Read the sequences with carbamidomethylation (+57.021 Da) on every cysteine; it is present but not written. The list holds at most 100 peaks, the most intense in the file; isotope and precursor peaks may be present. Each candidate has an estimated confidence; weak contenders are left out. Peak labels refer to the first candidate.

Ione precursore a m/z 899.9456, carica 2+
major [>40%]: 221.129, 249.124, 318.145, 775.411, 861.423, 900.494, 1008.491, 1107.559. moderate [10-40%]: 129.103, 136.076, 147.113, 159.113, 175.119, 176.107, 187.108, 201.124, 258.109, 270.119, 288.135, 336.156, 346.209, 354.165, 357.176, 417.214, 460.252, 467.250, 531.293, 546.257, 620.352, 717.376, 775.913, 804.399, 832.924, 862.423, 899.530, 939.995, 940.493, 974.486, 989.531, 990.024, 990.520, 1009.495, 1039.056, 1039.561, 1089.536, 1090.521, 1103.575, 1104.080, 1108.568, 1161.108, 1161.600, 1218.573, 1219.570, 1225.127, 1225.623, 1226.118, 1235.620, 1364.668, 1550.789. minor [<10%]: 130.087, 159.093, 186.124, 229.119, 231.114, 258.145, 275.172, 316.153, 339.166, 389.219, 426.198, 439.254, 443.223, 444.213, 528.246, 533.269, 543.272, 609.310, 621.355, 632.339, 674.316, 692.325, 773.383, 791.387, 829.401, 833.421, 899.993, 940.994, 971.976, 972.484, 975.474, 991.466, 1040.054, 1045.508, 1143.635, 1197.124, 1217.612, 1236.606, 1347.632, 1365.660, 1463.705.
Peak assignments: 147.113 y1 | 275.172 y2 | 346.209 y3 | 460.252 y4 | 531.293 y5 | 804.399 y7 | 861.423 y8 | 1008.491 y9 | 1107.559 y10 | 1235.620 y11 | 1364.668 y12 | 249.124 b2 | 336.156 b3 | 692.325 b6 | 791.387 b7 | 129.103 y1-H2O | 130.087 y1-NH3 | 258.145 y2-NH3 | 443.223 y4-NH3 | 991.466 y9-NH3 | 1217.612 y11-H2O | 609.310 y11-H2O^2 | 1347.632 y12-NH3 | 231.114 b2-H2O | 318.145 b3-H2O | 417.214 b4-H2O | 546.257 b5-H2O | 674.316 b6-H2O | 773.383 b7-H2O | 221.129 a2 | 159.113 internal SV-CO | 187.108 internal SV | 201.124 internal VE-CO | 229.119 internal VE | 258.109 internal EQ | 316.153 internal SVE | 339.166 internal VEQ-H2O | 357.176 internal VEQ | 444.213 internal SVEQ | 159.093 imm(W) | 862.423 y8 iso1 | 1009.495 y9 iso1 | 1108.568 y10 iso1 | 1365.660 y12 iso1
Best hit: TFSVEQVFGSWANAQK - 0.99
Modified residues: none; Elemental formula: C82H119N21O25; Error: +4.5 ppm; Intensity explained: 50%; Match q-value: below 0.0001; Residues the ladder does not order: T1-F2, S10-W11

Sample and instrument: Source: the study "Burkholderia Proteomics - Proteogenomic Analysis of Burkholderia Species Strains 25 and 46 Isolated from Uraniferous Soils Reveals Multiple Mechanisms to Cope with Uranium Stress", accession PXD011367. Sample organism: Burkholderia sp. H5.7(2011). Two Burkholderia strains isolated from uranium-contaminated soil were grown in microcosms with or without uranyl nitrate to study how they cope with uranium stress. Cell proteomes from treated and untreated cultures at day 1, the time of maximum uranium depletion, were compared by label-free shotgun proteomics alongside genome sequencing. Sample details: strain: SRS-46; genome: SAMN08567954; material: cells; treatment: untreated (no uranium); dose: 0 µM uranium; time: 1 day; medium: 4 M medium with 0.04% yeast extract. Protein cleavage by trypsin. These spectra were measured on Q Exactive.